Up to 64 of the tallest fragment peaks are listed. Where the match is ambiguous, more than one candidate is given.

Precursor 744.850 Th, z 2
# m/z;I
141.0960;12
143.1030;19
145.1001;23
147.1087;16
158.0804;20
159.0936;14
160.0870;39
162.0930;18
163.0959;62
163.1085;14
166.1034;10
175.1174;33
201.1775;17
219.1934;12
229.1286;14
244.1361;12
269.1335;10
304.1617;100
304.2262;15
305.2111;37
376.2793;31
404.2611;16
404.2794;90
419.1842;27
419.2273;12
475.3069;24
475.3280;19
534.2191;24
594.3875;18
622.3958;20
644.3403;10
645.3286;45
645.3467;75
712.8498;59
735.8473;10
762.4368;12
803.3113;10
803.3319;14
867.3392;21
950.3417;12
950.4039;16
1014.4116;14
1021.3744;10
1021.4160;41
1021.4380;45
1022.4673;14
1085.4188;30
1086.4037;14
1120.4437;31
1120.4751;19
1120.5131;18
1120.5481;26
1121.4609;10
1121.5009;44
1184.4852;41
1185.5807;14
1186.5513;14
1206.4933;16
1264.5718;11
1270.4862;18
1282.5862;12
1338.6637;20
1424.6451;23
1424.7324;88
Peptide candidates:
1. (itraq8)-VAFGM(ox)EDDER (confidence 99%)
PTMs: an iTRAQ 8-plex tag on the N-terminus and oxidation on M5; Chemical formula: C55[13C]7H97N16[15N]O23S; Backbone bonds with an ion: 6 of 9; Protein match: Dinitrogenase iron-molybdenum cofactor (TEU_10150, A0A097QW42); Residues: 6-15; Protein's organism: Thermococcus eurythermalis; Order not shown by the fragments: A2-F3, G4-E6
Ion assignments: 175.1174 (y1), 304.1617 (y2), 305.2111 (tag ion), 376.2793 (a1), 404.2794 (b1), 419.1842 (y3), 534.2191 (y4), 594.3875 (a3), 622.3958 (b3), 712.8498 (precursor-CH4SO++), 735.8473 (precursor-H2O++), 803.3113 (y7-CH4SO), 1021.4160 (y9-CH4SO), 1085.4188 (y9)

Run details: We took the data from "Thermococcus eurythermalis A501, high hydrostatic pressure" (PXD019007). The sample under study is from Thermococcus eurythermalis. The sample: strain: A501; material: cells; medium: Thermococcales rich medium; genome: CP008887-CP008888. The digest was prepared with trypsin. For these measurements the instrument was TripleTOF 5600.